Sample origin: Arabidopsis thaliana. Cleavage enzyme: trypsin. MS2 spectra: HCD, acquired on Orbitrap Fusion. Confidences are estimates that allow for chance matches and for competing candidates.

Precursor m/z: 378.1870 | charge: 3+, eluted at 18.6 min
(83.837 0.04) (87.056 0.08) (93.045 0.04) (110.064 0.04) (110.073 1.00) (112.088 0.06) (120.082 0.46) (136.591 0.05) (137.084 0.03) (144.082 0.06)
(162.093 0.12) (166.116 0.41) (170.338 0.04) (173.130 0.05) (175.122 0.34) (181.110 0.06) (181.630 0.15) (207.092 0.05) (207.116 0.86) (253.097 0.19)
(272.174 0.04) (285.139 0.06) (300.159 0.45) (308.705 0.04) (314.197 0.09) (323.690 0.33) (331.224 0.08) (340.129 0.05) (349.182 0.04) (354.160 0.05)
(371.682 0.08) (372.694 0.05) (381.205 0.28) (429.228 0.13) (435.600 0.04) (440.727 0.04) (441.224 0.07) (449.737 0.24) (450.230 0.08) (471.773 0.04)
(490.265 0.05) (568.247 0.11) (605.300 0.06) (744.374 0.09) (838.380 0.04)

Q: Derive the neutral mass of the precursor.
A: (m/z − 1.00728) × 3 = 1131.539 Da.

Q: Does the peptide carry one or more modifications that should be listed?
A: Negative.

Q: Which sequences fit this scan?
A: SFHDSLDRR
Assignment confidence: very strong

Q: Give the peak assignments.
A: 110.073 immonium H, 112.088 immonium R-17, 120.082 immonium F, 166.116 y2(2+), 175.122 y1, 207.116 a2, 253.097 int HD, 285.139 int FH, 300.159 y7(3+), 314.197 y2-17, 323.690 y5(2+), 331.224 y2, 340.129 int HDS, 349.182 y8(3+), 354.160 b3-18, 372.694 y6-17(2+), 381.205 y6(2+), 429.228 y3-17, 440.727 y7-18(2+), 441.224 y7-17(2+), 449.737 y7(2+), 744.374 y6-17